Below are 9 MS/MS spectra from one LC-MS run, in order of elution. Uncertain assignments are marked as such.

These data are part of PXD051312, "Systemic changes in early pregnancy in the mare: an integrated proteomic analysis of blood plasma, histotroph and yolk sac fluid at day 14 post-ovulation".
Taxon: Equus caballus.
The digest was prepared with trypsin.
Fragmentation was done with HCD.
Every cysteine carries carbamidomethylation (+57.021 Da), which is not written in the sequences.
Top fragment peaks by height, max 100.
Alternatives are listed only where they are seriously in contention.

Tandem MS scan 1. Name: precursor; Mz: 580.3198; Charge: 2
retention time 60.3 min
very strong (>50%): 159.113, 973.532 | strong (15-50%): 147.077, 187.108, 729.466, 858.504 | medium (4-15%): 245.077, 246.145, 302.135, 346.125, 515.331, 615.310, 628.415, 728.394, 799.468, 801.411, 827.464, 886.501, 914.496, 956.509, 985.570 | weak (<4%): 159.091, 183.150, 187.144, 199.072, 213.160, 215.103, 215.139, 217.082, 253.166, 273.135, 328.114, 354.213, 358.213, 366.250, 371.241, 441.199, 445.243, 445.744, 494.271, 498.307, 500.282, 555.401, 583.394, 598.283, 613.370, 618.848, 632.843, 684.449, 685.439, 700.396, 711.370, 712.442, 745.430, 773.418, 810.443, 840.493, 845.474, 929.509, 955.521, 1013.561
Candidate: SVDETLRLVQ (0.99)
Precursor neutral mass: 1158.625 Da | Peptide ends: one end was not made by the enzyme
Peaks accounted for: 147.077 y1, 159.113 a2, 187.108 b2, 187.144 int TL-CO, 213.160 int LV, 215.103 int VD, 215.139 int TL, 217.082 int DE-CO, 245.077 int DE, 246.145 y2, 302.135 b3, 328.114 int DET-H2O, 346.125 int DET, 371.241 int TLR, 498.307 y4-NH3, 500.282 int ETLR, 515.331 y4, 628.415 y5, 712.442 y6-NH3, 729.466 y6, 773.418 a7, 801.411 b7, 840.493 y7-H2O, 858.504 y7, 886.501 a8, 914.496 b8, 955.521 y8-H2O, 956.509 y8-NH3, 973.532 y8, 985.570 a9, 1013.561 b9

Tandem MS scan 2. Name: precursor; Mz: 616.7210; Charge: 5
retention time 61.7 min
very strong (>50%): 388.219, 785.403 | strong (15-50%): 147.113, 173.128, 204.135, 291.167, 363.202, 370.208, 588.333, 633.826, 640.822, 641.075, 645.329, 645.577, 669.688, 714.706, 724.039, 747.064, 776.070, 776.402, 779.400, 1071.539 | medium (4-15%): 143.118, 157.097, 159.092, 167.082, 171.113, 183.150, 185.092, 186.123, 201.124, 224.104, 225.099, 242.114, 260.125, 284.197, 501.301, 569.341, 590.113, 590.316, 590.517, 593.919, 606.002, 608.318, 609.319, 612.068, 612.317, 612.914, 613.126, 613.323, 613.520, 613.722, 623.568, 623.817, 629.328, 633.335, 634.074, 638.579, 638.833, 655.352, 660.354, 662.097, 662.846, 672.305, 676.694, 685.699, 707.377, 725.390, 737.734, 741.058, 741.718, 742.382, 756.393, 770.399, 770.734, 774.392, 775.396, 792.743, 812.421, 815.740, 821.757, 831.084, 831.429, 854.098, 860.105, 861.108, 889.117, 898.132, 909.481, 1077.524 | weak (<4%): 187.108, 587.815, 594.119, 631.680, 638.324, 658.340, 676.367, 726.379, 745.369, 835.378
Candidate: DGIRGGVSITDRPSRYIYYPSHSLPSGK isolated at M+1 (0.99)
Precursor neutral mass: 3078.569 Da (M+1 peak)
Peaks accounted for: 143.118 int GI-CO, 147.113 y1, 157.097 int GV, 167.082 int PS-H2O, 171.113 int GI, 173.128 int SI-CO, 185.092 int PS, 186.123 y2-H2O, 187.108 y2-NH3, 201.124 int SI, 204.135 y2, 224.104 int PSG-H2O, 225.099 int SH, 242.114 int PSG, 291.167 y3, 363.202 y7²⁺, 370.208 y4-H2O, 388.219 y4, 501.301 y5, 588.333 y6, 612.914 parent-H2O⁵⁺, 613.126 parent-NH3⁵⁺, 613.323 parent-NH3⁵⁺ iso1, 613.520 parent-NH3⁵⁺ iso2, 613.722 parent-NH3⁵⁺ iso3, 638.324 b7-NH3, 655.352 b7, 662.846 b13²⁺, 669.688 b18³⁺, 707.377 y7-H2O, 724.039 b19³⁺, 725.390 y7, 742.382 b8, 756.393 y13²⁺, 770.399 parent⁴⁺, 785.403 b21³⁺, 812.421 y8, 831.084 b22³⁺, 860.105 b23³⁺, 909.481 y9, 1071.539 b11

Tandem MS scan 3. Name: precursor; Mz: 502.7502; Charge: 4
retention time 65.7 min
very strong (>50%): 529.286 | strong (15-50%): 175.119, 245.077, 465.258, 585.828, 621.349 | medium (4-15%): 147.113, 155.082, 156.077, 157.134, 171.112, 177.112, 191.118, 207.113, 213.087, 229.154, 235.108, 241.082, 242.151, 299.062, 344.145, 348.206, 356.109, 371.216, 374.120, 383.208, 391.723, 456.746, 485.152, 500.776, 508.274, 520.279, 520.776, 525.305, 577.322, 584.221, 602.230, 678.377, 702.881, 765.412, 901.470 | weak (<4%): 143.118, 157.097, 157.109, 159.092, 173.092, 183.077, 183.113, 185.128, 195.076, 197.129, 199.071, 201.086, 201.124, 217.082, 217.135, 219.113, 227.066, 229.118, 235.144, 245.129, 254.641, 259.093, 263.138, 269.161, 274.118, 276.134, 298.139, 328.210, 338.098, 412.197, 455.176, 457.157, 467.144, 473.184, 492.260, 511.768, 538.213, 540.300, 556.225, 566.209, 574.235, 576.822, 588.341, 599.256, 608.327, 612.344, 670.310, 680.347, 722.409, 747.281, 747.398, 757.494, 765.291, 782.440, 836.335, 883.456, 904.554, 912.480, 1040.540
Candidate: EEDEVYALGAFSGLHGRR isolated at M+2 (0.99)
Precursor neutral mass: 2006.972 Da (M+2 peak)
Peaks accounted for: 143.118 int LG-CO, 157.109 y1-H2O, 157.134 int AL-CO, 171.112 int LG, 175.119 y1, 185.128 int AL, 191.118 int AF-CO, 201.124 int EV-CO, 207.113 int YA-CO, 217.082 int ED-CO, 219.113 int AF, 227.066 int ED-H2O, 229.118 int EV, 235.108 int YA, 235.144 int VY-CO, 241.082 b2-H2O, 242.151 int ALG, 245.077 int ED, 254.641 y4-NH3²⁺, 259.093 b2, 263.138 int VY, 276.134 int GAF, 344.145 int DEV, 348.206 y6²⁺, 356.109 b3-H2O, 371.216 y3-NH3, 374.120 b3, 383.208 y7-NH3²⁺, 391.723 y7²⁺, 456.746 y8-NH3²⁺, 465.258 y8²⁺, 485.152 b4-H2O, 492.260 y9-NH3²⁺, 500.776 y9²⁺, 508.274 y4-NH3, 520.279 y10-H2O²⁺, 520.776 y10-NH3²⁺, 525.305 y4, 529.286 y10²⁺, 574.235 a5, 576.822 y11-H2O²⁺, 577.322 y11-H2O²⁺ iso1, 584.221 b5-H2O, 585.828 y11²⁺, 602.230 b5, 612.344 y12-H2O²⁺, 621.349 y12²⁺, 678.377 y6-NH3, 702.881 y13²⁺, 747.281 b6-H2O, 765.291 b6, 765.412 y7-NH3, 782.440 y7, 836.335 b7, 912.480 y8-NH3, 1040.540 y10-NH3

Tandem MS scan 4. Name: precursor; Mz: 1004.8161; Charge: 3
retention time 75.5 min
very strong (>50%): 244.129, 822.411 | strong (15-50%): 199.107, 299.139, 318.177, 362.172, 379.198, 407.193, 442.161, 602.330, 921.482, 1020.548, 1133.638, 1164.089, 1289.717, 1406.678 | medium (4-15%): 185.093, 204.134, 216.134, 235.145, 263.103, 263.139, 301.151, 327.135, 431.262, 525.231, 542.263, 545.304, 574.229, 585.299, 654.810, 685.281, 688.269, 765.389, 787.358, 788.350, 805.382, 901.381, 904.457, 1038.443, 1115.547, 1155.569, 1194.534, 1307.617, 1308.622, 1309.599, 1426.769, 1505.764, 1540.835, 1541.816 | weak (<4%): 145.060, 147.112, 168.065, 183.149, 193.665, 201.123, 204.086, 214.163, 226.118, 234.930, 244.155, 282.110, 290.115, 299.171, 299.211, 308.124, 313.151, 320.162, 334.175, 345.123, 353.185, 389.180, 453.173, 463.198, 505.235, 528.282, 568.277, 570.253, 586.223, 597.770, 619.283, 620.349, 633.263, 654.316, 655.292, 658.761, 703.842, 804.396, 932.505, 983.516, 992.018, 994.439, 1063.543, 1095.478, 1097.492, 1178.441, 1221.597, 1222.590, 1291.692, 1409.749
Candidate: SGVYYDPSCTQNVNHGVLVVGYGNLNGK isolated at M+1 (0.99)
Precursor neutral mass: 3011.426 Da (M+1 peak)
Peaks accounted for: 145.060 b2, 147.112 y1, 185.093 int PS, 204.134 y2, 216.134 y4²⁺, 226.118 b3-H2O, 235.145 int VY-CO, 244.129 b3, 263.139 int VY, 299.139 int YY-CO, 301.151 y3-NH3, 318.177 y3, 320.162 int GVY, 327.135 int YY, 345.123 int PSC, 379.198 a4, 389.180 b4-H2O, 407.193 b4, 431.262 y4, 442.161 int YYD, 528.282 y5-NH3, 542.263 a5, 545.304 y5, 570.253 b5, 574.229 int PSCTQ, 585.299 y6-NH3, 602.330 y6, 685.281 b6, 688.269 int PSCTQN, 765.389 y7, 805.382 y8-NH3, 822.411 y8, 904.457 y9-NH3, 921.482 y9, 983.516 y19-NH3²⁺, 992.018 y19²⁺, 1020.548 y10, 1063.543 y20-NH3²⁺, 1115.547 y21²⁺, 1133.638 y11, 1155.569 y22-NH3²⁺, 1164.089 y22²⁺, 1221.597 y23²⁺, 1289.717 y13, 1409.749 y14-NH3, 1426.769 y14, 1540.835 y15

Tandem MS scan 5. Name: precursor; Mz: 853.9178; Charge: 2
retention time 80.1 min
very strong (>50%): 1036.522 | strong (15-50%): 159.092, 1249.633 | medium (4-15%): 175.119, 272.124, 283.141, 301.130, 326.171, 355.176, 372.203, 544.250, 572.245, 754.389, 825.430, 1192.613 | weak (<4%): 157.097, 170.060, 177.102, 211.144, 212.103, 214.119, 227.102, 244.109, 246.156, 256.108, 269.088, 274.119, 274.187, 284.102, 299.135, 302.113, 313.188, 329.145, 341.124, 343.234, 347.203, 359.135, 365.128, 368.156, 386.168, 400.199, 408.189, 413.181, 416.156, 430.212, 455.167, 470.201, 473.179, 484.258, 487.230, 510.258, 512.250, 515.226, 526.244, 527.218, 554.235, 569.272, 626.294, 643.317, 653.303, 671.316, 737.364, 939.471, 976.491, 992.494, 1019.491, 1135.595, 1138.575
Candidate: VGDWGGVPNAPFYTAR (0.99)
Precursor neutral mass: 1705.821 Da | Peptide ends: one end was not made by the enzyme
Peaks accounted for: 157.097 b2, 159.092 imm W, 175.119 y1, 212.103 int PN, 214.119 int GGV, 244.109 int WG, 246.156 y2, 272.124 b3, 274.119 int DW-CO, 283.141 int PNA, 301.130 int WGG, 302.113 int DW, 347.203 y3, 359.135 int GDW, 400.199 int WGGV, 408.189 int PFY, 416.156 int GDWG, 430.212 int NAPF, 487.230 a5, 515.226 b5, 544.250 a6, 554.235 b6-H2O, 572.245 b6, 643.317 a7, 653.303 b7-H2O, 671.316 b7, 737.364 y6-NH3, 754.389 y6, 825.430 y7, 939.471 y8, 1019.491 y9-NH3, 1036.522 y9, 1135.595 y10, 1192.613 y11, 1249.633 y12

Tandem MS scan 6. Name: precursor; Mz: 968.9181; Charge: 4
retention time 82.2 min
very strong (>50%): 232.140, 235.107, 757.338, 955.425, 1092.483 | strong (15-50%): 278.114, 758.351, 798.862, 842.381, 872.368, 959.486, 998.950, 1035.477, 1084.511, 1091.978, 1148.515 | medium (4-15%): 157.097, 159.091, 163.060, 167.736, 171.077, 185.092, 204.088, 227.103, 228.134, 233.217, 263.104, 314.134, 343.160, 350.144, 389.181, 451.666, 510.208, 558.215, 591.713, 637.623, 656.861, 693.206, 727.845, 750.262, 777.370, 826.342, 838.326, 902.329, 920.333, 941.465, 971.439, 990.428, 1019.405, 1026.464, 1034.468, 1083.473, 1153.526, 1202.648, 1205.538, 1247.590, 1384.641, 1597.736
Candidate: DFPSGSSCSSSTVYNIDASPESPDHYLVDHCIDGR isolated at M+1 (0.90)
Precursor neutral mass: 3871.643 Da (M+1 peak)
Peaks accounted for: 157.097 int PS-CO, 185.092 int PS, 227.103 int PE, 228.134 int NI, 232.140 y2, 235.107 a2, 263.104 b2, 278.114 int YN, 314.134 int SPE, 343.160 int NID, 350.144 int PDH, 389.181 int FPSG, 757.338 y6, 798.862 y13²⁺, 842.381 y14²⁺, 872.368 y7, 955.425 y16²⁺, 971.439 y8, 990.428 y17-NH3²⁺, 998.950 y17²⁺, 1034.468 y18²⁺, 1083.473 y19-NH3²⁺, 1084.511 y9, 1091.978 y19²⁺, 1092.483 y19²⁺ iso1, 1148.515 y20²⁺, 1205.538 y21²⁺, 1247.590 y10, 1384.641 y11

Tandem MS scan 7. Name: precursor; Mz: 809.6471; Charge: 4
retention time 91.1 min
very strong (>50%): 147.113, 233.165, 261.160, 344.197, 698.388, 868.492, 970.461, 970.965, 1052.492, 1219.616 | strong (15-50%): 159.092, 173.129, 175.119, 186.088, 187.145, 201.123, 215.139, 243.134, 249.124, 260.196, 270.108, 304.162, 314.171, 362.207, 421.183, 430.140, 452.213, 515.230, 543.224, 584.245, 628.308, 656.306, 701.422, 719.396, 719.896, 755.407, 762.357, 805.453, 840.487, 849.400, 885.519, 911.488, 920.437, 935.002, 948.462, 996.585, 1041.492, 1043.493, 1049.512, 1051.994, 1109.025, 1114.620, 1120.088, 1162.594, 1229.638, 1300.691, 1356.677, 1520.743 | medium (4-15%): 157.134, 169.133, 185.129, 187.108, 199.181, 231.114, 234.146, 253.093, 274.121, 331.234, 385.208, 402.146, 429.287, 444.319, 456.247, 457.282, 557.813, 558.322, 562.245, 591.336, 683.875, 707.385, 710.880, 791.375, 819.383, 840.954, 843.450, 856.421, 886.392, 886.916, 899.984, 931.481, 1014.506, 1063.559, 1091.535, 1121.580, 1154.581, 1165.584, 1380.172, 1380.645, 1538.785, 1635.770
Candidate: IFTLPGDCLIYPAHDYHGLTVSTVEEER isolated at M+3 (0.99)
Precursor neutral mass: 3234.559 Da (M+3 peak)
Peaks accounted for: 175.119 y1, 233.165 a2, 261.160 b2, 270.108 int PGD, 304.162 y2, 344.197 b3-H2O, 362.207 b3, 421.183 int PAHD, 430.140 int PGDC, 457.282 b4-H2O, 543.224 int PGDCL, 562.245 y4, 584.245 int PAHDY, 656.306 int PGDCLI, 762.357 y6, 849.400 y7, 948.462 y8, 970.461 y17²⁺, 970.965 y17²⁺ iso1, 1049.512 y9, 1051.994 y18²⁺, 1052.492 y18²⁺ iso1, 1162.594 y10, 1219.616 y11, 1356.677 y12

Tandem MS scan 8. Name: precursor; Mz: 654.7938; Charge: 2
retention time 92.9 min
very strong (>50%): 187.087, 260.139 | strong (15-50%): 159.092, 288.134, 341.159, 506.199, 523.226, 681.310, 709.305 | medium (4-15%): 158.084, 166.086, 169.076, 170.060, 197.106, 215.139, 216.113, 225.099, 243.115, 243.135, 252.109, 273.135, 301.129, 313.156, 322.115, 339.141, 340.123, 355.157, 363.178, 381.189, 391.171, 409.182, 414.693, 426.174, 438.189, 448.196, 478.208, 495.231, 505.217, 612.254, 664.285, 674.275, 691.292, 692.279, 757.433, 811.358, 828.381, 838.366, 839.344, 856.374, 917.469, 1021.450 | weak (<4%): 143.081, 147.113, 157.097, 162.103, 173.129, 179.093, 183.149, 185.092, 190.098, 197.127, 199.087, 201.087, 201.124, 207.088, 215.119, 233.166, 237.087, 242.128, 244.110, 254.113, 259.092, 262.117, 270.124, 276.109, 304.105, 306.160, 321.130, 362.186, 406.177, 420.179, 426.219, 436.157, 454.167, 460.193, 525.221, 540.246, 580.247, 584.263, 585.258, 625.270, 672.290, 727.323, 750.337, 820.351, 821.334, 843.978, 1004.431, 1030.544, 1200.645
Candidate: TWPSSHNWFF (0.25)
Precursor neutral mass: 1307.573 Da
Peaks accounted for: 159.092 imm W, 166.086 y1, 260.139 a2, 270.124 b2-H2O, 288.134 b2, 313.156 y2, 321.130 int SHN-H2O, 339.141 int SHN, 409.182 int PSSH, 426.174 int SSHN, 438.189 int HNW, 448.196 int NWF, 523.226 int PSSHN, 525.221 int SHNW, 585.258 int HNWF, 709.305 int PSSHNW, 750.337 y5, 820.351 y6-NH3, 1004.431 y8-NH3, 1021.450 y8

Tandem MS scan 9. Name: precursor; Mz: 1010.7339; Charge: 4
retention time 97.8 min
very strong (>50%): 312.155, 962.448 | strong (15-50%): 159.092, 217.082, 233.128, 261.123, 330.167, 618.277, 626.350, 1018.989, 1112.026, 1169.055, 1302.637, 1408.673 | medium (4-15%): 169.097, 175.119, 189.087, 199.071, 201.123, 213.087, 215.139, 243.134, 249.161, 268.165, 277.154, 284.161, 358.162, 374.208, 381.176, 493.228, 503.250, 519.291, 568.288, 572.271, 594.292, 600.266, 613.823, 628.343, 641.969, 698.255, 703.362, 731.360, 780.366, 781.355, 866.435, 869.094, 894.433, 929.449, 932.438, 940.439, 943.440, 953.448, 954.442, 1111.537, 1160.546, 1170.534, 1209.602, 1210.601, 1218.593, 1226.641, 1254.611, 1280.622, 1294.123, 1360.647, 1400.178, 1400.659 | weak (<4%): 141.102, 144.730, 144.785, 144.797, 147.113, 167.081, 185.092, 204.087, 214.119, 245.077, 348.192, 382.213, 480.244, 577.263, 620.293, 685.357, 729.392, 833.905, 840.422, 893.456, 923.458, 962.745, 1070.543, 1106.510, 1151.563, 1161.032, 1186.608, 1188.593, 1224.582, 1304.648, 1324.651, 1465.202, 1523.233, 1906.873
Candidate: DTLYPYLEDIPDPAVNWIPCNNPDRFGHTPVQER isolated at M+1 (0.98)
Precursor neutral mass: 4038.906 Da (M+1 peak)
Peaks accounted for: 141.102 int PA-CO, 159.092 imm W, 169.097 int PA, 175.119 y1, 185.092 int PD-CO, 189.087 a2, 199.071 b2-H2O, 213.087 int PD, 214.119 int VN, 215.139 int TL, 217.082 b2, 233.128 int YP-CO, 243.134 int LE, 245.077 int ED, 249.161 int LY-CO, 261.123 int YP, 268.165 int PAV, 277.154 int LY, 312.155 b3-H2O, 330.167 b3, 358.162 int LED, 374.208 int LYP, 381.176 int PDPA, 480.244 y12³⁺, 493.228 b4, 503.250 int PYLE, 568.288 int PAVNW, 572.271 b5-H2O, 594.292 int PDPAVN, 613.823 y10²⁺, 618.277 int PYLED, 628.343 y5, 641.969 y16³⁺, 698.255 int PCNNPD, 729.392 y6, 731.360 int PYLEDI, 833.905 y14²⁺, 866.435 b7, 923.458 y8, 953.448 y16-H2O²⁺, 962.448 y16²⁺, 1018.989 y17²⁺, 1070.543 y9, 1112.026 y18²⁺, 1160.546 y19-NH3²⁺, 1169.055 y19²⁺, 1209.602 y10-NH3, 1210.601 y10-NH3 iso1, 1218.593 y20²⁺, 1226.641 y10, 1294.123 y22-NH3²⁺, 1302.637 y22²⁺, 1324.651 y11-NH3, 1400.178 y24-NH3²⁺, 1408.673 y24²⁺, 1465.202 y25²⁺, 1906.873 y16-NH3